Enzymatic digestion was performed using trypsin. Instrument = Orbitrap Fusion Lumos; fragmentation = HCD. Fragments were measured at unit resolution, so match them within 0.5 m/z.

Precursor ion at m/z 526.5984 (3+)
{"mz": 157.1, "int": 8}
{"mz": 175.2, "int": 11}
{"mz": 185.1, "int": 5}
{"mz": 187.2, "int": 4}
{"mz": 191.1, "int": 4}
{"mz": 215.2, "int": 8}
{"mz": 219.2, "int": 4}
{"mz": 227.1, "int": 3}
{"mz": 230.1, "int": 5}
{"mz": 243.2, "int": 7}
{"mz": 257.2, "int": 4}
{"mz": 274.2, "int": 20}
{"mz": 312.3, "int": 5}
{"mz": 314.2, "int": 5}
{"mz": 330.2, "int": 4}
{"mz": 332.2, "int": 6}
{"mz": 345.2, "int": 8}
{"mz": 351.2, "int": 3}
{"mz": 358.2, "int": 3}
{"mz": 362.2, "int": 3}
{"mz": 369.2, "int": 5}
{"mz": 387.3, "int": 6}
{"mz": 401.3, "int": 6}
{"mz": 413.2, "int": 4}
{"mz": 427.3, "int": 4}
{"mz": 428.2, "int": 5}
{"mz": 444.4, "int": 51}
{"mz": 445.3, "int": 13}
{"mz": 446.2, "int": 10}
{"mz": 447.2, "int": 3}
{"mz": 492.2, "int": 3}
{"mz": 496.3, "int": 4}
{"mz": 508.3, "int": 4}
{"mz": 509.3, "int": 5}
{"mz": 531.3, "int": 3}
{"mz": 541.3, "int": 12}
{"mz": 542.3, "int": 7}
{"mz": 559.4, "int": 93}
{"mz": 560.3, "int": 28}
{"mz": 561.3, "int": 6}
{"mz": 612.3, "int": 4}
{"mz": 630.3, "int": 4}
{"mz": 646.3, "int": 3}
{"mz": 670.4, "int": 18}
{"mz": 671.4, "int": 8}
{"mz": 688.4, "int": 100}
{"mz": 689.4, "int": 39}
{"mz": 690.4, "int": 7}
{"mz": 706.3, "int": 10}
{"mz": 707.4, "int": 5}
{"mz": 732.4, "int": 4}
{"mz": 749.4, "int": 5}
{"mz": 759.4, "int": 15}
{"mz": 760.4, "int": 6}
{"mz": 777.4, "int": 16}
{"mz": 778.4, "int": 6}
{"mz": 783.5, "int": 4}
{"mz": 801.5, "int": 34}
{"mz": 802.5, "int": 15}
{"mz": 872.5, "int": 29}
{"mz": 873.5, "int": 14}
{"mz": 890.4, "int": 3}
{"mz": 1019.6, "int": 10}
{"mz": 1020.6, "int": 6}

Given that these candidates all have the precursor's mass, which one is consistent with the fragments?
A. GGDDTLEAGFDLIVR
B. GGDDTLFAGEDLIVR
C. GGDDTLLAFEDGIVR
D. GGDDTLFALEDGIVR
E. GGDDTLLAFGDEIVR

D, namely GGDDTLFALEDGIVR. b and y ions matched: 12 for A, 14 for B, 12 for C, 17 for D and 11 for E.

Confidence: confident, 99%
Interpreted peaks: y1 +R (175.2), y2 +V (274.2), y3 +I (387.3), y4 +G (444.4), y5 +D (559.4), y6 +E (688.4), y7 +L (801.5), y7^2+ (401.3), y8 +A (872.5), y13^2+ (732.4), b3 +GGD (230.1), b4 +D (345.2), b7 +TLF (706.3), b8 +A (777.4), b9 +L (890.4), y1-H2O (157.1), y2-NH3 (257.2), y6-H2O (670.4), y7-H2O (783.5), b6-H2O (541.3), b8-H2O (759.4), a6 (531.3), y9 or b10 (1019.6), y4 iso1 (445.3), y5 iso1 (560.3), y6 iso1 (689.4), b7 iso1 (707.4), b8-H2O iso1 (760.4), b8 iso1 (778.4), y7 iso1 (802.5), y8 iso1 (873.5)